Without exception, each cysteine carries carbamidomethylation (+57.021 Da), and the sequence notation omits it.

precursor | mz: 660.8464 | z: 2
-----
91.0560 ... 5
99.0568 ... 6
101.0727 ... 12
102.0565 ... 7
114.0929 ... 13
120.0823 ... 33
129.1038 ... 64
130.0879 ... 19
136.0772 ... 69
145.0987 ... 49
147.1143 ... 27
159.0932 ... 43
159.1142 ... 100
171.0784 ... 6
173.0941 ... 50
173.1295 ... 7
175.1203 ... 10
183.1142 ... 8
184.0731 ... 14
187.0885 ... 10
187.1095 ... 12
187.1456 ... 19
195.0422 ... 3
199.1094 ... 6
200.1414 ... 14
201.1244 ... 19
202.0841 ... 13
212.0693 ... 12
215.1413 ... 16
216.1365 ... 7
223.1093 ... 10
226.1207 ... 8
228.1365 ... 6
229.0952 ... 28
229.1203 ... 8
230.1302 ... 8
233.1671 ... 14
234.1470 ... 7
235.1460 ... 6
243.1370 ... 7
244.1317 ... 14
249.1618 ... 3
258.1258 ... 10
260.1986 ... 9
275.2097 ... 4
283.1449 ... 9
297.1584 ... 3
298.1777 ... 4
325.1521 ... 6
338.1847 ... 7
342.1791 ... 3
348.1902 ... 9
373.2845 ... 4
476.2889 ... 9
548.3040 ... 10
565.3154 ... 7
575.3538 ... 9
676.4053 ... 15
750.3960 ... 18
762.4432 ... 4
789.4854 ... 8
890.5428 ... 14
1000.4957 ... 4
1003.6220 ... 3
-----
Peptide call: [Acetyl]-QIANYNVKNSK (prob. 99%)
PTMs: acetylation on the N-terminus | Elemental formula: C57H93N17O19 | Error: -3.9 ppm | Share of listed intensity explained: 25% | Backbone bonds with an ion: 6 of 10 | Neutral mass: 1319.678 Da | Order not shown by the fragments: I2-N6
Fragment ions:
147.1143  y1 +K
234.1470  y2 +S
348.1902  y3 +N
476.2889  y4 +K
575.3538  y5 +V
171.0784  b1 +[Acetyl]-Q
129.1038  y1-H2O
130.0879  y1-NH3
216.1365  y2-H2O
101.0727  Q immonium
136.0772  Y immonium

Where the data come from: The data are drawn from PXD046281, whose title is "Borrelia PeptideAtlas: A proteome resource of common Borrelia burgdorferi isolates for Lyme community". The sample was prepared from Borreliella burgdorferi. Experimental condition: strain: B31; time: stationary phase; method: Q Exactive.